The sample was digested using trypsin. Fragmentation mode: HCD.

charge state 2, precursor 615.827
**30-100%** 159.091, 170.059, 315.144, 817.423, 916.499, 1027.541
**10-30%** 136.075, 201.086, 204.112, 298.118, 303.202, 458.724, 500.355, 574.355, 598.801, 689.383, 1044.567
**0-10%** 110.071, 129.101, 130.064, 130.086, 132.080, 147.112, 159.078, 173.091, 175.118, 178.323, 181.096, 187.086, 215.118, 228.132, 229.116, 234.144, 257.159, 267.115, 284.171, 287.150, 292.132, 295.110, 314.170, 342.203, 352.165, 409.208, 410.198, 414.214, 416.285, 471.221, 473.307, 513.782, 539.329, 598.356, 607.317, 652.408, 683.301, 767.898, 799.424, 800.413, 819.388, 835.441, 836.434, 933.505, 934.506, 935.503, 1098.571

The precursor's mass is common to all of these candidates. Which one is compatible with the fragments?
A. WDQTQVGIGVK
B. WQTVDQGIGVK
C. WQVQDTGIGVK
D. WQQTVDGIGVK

Answer: C (WQVQDTGIGVK). b and y ion matches: 5 for A, 7 for B, 10 for C and 7 for D.

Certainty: 99%
Labelled peaks: {"129.101": "y1-H2O", "130.086": "y1-NH3", "147.112": "y1", "159.078": "internal TG", "159.091": "imm. W", "228.132": "internal QV", "287.150": "a2", "298.118": "b2-NH3", "303.202": "y3", "315.144": "b2", "414.214": "b3", "416.285": "y4", "471.221": "internal QVQD", "473.307": "y5", "513.782": "y10-H2O++", "574.355": "y6", "607.317": "parent-NH3++", "689.383": "y7", "799.424": "y8-H2O", "800.413": "y8-NH3", "916.499": "y9", "1027.541": "y10-NH3", "1044.567": "y10"}